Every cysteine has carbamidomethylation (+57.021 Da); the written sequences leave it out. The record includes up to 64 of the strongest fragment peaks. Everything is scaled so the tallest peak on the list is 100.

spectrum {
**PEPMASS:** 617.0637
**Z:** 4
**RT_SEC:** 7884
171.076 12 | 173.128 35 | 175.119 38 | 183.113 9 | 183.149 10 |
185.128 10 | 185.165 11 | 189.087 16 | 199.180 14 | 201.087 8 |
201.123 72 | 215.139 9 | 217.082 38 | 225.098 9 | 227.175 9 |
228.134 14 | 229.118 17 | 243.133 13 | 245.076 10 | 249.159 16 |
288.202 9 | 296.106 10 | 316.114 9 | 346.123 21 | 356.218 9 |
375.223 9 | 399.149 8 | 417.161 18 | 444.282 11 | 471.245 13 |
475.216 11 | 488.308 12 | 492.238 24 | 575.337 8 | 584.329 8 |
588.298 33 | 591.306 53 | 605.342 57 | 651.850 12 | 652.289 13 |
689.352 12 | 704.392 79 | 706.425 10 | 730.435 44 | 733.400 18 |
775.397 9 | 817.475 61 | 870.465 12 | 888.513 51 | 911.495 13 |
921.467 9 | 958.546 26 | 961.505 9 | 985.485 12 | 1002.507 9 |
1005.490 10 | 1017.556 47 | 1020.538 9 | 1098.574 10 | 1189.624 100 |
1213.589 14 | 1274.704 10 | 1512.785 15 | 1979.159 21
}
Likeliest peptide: LAINHFHQLDILVNNAGCM(+15.99)IR
Certainty: 0.90
Next best: none in contention
Molecular formula: C107H173N33O30S2
Theoretical neutral mass: 2464.2468 Da
Precursor mass error: -8.5 ppm
Bond coverage: 7 of 20
Neutral mass: 2464.226 Da
Order taken from the database: L1-A2, I3-Q8, L9-D10, L12-A16, G17-M19
Peaks accounted for: 175.119 (y1); 185.128 (b2); 288.202 (y2); 651.850 (b11(2+)); 652.289 (y5); 961.505 (b8); 1189.624 (b10)

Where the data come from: Organism: Schistosoma mansoni. Digestion of the proteins employed trypsin.